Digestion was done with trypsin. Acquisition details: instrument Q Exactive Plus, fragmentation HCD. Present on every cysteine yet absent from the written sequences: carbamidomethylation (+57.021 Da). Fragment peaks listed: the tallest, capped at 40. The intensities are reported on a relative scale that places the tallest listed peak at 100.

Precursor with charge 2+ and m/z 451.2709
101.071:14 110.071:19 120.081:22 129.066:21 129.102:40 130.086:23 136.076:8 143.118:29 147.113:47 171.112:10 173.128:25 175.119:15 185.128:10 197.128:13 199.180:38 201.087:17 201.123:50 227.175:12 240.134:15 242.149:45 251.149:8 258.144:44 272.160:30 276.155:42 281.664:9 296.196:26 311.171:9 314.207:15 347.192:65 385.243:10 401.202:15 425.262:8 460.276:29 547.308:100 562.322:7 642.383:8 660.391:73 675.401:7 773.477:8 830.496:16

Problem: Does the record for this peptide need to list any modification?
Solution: No, nothing to report.

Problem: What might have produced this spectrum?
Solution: AGLLSLAEK
Confidence: 99%
Not ruled out: nothing close

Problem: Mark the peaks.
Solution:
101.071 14 a2
110.071 19 ?
120.081 22 ?
129.066 21 b2
129.102 40 y1-H2O
130.086 23 y1-NH3
136.076 8 ?
143.118 29 GL-CO internal
147.113 47 y1
171.112 10 GL internal
173.128 25 LS-CO internal
175.119 15 ?
185.128 10 LA internal
197.128 13 ?
199.180 38 LL-CO internal
201.087 17 AE internal
201.123 50 LS internal
227.175 12 LL internal
240.134 15 ?
242.149 45 b3
251.149 8 ?
258.144 44 y2-H2O
272.160 30 SLA internal
276.155 42 y2
281.664 9 ?
296.196 26 LLS-H2O internal
311.171 9 ?
314.207 15 LLS internal
347.192 65 y3
385.243 10 LSLA internal
401.202 15 SLAE internal
425.262 8 ?
460.276 29 y4
547.308 100 y5
562.322 7 ?
642.383 8 y6-H2O
660.391 73 y6
675.401 7 ?
773.477 8 y7
830.496 16 y8

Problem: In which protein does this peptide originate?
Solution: Wiskott-aldrich syndrome family protein, putative (DUF1118) (RIQ1, Q9SD79), residues 58 to 66 (shared; other genes: 1).

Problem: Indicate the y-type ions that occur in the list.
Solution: y1, y2, y3, y4, y5, y6, y7 and y8.